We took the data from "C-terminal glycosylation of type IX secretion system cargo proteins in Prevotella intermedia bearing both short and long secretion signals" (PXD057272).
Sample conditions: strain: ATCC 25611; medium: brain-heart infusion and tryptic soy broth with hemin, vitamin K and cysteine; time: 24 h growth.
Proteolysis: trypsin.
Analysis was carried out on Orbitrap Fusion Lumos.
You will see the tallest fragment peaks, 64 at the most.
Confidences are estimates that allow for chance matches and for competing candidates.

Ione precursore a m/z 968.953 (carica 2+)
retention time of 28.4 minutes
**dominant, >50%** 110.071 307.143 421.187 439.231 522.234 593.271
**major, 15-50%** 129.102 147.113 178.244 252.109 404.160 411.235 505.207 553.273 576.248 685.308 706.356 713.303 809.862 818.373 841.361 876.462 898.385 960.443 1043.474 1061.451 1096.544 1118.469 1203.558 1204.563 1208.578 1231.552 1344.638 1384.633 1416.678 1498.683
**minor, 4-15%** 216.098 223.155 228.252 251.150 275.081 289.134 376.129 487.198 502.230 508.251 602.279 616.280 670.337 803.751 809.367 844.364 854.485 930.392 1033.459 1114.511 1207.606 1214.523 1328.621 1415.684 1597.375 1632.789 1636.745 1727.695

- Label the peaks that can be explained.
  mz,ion
147.11,y1 +K
307.14,y2 +C[Carbamidomethyl]
421.19,y3 +N
522.23,y4 +T
593.27,y5 +A
706.36,y6 +L
876.46,y8 +GL
1096.54,y10 +GY
1384.63,y12 +C[Carbamidomethyl]Q
1498.68,y13 +N
818.37,y14^2+ +H
439.23,b4
553.27,b5 +N
713.30,b6 +C[Carbamidomethyl]
841.36,b7 +Q
898.39,b8 +G
1061.45,b9 +Y
1118.47,b10 +G
1231.55,b11 +L
616.28,b11^2+
1344.64,b12 +L
1415.68,b13 +A
129.10,y1-H2O
289.13,y2-H2O
404.16,y3-NH3
505.21,y4-NH3
576.25,y5-NH3
809.37,y14-H2O^2+
809.86,y14-NH3^2+
1214.52,b11-NH3
411.24,a4
685.31,a6
1033.46,a9
1203.56,a11
960.44,p-NH3^2+
216.10,internal-TN
223.16,internal-IH-CO
251.15,internal-IH
252.11,internal-HN
275.08,internal-NC[Carbamidomethyl]
376.13,internal-TNC[Carbamidomethyl]
110.07,imm H
1204.56,a11 iso1
1416.68,b13 iso1

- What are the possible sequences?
  - STIHNC[Carbamidomethyl]QGYGLLATNC[Carbamidomethyl]K: 0.99

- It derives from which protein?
  Right handed beta helix domain-containing protein (PIOMA14_I_1603, A0A0S3UKV2), residues 296 to 312 (other genes whose proteins hold it: 10).